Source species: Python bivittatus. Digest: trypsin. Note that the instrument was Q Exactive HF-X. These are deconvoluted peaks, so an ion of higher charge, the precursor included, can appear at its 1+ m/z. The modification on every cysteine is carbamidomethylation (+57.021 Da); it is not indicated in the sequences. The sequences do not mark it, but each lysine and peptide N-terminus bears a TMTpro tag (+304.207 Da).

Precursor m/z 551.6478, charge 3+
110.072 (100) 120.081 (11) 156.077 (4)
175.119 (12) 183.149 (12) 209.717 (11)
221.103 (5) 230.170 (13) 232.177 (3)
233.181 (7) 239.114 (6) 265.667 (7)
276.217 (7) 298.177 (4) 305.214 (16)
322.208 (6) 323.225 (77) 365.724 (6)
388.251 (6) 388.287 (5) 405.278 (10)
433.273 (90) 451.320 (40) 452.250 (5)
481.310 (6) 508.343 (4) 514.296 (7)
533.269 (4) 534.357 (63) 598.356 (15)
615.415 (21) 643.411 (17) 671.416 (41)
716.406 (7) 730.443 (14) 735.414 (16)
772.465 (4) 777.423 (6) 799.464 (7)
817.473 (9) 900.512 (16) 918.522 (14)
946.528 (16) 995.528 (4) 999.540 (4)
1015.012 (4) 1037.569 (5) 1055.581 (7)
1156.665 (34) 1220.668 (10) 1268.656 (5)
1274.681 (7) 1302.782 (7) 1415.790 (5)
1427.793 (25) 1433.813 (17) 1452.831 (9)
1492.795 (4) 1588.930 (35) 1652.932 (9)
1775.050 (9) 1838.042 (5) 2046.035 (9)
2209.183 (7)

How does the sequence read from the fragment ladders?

The neutral mass is 1651.922 Da for the 3+ precursor at m/z 551.6478.

y ions in order from the C-terminus, measured from water plus a proton (19.018):
y1 451.320: +432.302 = K(+304.21)
y2 598.356: +147.036 = M(+15.99)
y3 735.414: +137.058 = H
y? 1220.668: +485.254 = an unread stretch
Gap from the last y ion to MH+: 432.26 = Q with the terminal +304.21

b ladder (N-terminus first), start = proton (1.007):
b1 433.273: +432.266 = Q with the terminal +304.21
b3 643.411: +210.138 = perhaps L/I + P (order unknown)
b4 730.443: +87.032 = S
b5 817.473: +87.030 = S
b6 918.522: +101.049 = T
b7 1055.581: +137.059 = H
MH+ less water exceeds the last b ion by 579.34, corresponding to perhaps K(+304.21) + M(+15.99) (order unknown)

Reading, N- to C-terminus: Q[gap 210.138]SSTHM[Oxidation]K (unresolved stretches are given as masses).

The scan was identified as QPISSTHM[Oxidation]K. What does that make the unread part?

210.138 = PI (calculated 210.137)
The peptide's calculated mass is 1651.921 Da.

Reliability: 0.99
Annotation: imm H (110.072), internal TH-H2O (221.103), internal TH (239.114), internal PIS (298.177), whole tag (305.214), a1 (405.278), b1 (433.273), y1 (451.320), y2-CH4SO (534.357), y2 (598.356), a3 (615.415), b3 (643.411), y3-CH4SO (671.416), b4 (730.443), y3 (735.414), y4-CH4SO (772.465), b5-H2O (799.464), b5 (817.473), b6-H2O (900.512), b6 (918.522), y6-CH4SO (946.528), b7-H2O (1037.569), b7 (1055.581), y8-CH4SO (1156.665), y8 (1220.668), parent (1652.932)